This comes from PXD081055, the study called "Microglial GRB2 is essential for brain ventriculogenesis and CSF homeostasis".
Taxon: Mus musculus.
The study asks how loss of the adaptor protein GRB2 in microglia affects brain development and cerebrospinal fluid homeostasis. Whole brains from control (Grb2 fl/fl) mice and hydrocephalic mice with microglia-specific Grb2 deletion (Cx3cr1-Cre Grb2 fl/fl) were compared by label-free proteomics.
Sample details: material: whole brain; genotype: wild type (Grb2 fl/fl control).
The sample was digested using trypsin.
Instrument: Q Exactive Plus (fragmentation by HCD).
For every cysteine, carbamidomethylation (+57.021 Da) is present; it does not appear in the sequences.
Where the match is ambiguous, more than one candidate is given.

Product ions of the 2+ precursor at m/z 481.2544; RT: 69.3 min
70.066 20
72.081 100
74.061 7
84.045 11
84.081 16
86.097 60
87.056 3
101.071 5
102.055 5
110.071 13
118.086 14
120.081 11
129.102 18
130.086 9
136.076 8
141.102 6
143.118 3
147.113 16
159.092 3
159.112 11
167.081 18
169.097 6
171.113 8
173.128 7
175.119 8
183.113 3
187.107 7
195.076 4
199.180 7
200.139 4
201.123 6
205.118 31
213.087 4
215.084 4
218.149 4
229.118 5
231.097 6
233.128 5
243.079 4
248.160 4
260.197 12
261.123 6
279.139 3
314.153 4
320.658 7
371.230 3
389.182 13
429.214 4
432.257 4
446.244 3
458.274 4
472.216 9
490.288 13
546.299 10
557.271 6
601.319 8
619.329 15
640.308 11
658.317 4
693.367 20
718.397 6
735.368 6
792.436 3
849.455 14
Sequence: PAPYQTVSV
Est. probability: 99%
Close rivals: nothing close
Formula: C44H68N10O14
Mass error: +2.7 ppm
Backbone bonds with an ion: 6 of 8
Protein match: Serine racemase (Srr, Q9QZX7)
Position in protein: 331-339
Organism: Mus musculus
Precursor neutral mass: 960.494 Da
Peak identities: {"70.066": "imm P", "72.081": "imm V", "74.061": "imm T", "84.045": "imm Q-NH3", "101.071": "imm Q", "118.086": "y1", "136.076": "imm Y", "141.102": "a2", "169.097": "b2", "187.107": "y2-H2O", "205.118": "y2", "389.182": "PYQ internal", "429.214": "b4", "557.271": "b5", "640.308": "b6-H2O", "658.317": "b6"}